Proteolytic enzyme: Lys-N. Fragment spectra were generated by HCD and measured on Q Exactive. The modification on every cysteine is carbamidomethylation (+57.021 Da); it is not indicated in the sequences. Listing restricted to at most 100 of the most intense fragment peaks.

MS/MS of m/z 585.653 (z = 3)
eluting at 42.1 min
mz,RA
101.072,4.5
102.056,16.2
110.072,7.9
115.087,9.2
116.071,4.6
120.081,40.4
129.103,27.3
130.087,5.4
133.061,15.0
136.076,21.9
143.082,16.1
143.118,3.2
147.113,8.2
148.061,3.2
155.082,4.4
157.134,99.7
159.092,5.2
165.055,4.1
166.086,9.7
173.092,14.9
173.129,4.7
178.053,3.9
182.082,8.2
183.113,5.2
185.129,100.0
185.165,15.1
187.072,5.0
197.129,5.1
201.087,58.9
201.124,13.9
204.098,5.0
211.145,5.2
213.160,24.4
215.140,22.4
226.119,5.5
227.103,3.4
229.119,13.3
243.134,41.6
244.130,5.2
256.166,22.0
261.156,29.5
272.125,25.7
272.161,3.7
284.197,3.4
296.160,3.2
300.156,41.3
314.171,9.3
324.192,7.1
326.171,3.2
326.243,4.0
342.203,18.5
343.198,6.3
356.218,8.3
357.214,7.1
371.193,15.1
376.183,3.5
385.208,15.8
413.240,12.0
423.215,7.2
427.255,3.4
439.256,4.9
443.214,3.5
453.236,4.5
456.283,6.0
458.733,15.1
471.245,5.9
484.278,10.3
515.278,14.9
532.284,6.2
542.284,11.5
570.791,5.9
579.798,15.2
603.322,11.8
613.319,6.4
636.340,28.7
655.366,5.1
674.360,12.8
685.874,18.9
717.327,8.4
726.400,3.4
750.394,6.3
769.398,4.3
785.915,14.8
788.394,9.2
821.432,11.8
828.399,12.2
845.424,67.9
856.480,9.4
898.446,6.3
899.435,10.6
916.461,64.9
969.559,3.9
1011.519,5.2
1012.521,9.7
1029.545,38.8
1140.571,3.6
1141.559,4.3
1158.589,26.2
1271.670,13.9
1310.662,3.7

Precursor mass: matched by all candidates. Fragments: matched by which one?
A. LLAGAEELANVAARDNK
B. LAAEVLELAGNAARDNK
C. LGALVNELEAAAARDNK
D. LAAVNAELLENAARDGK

Pick B, LAAEVLELAGNAARDNK.

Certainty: near certain, 99%
Assignments:
102.056: imm E
115.087: internal AA-CO
129.103: y1-H2O
130.087: y1-NH3
143.082: internal AA
147.113: y1
157.134: a2
173.092: internal AE-CO
185.129: b2
185.165: internal VL-CO
201.087: internal AE
201.124: internal EV-CO
213.160: internal VL
215.140: internal LE-CO
229.119: internal EV
243.134: internal LE
244.130: y2-NH3
256.166: b3
261.156: y2
272.125: internal AAE
296.160: internal ELA-H2O
300.156: internal AEV
314.171: internal ELA
324.192: internal EVL-H2O
342.203: internal EVL
356.218: internal LEL
357.214: a4
371.193: internal AAEV
376.183: y3
385.208: b4
413.240: internal AEVL
423.215: y8(2+)
427.255: internal LELA
456.283: a5
458.733: y9(2+)
471.245: internal EVLE
484.278: b5
515.278: y10(2+)
532.284: y4
570.791: y11-H2O(2+)
579.798: y11(2+)
603.322: y5
636.340: y12(2+)
674.360: y6
685.874: y13(2+)
726.400: b7
750.394: y14(2+)
785.915: y15(2+)
821.432: y16(2+)
828.399: y8-NH3
845.424: y8
898.446: y9-H2O
899.435: y9-NH3
916.461: y9
1012.521: y10-NH3
1029.545: y10
1140.571: y11-H2O
1141.559: y11-NH3
1158.589: y11
1271.670: y12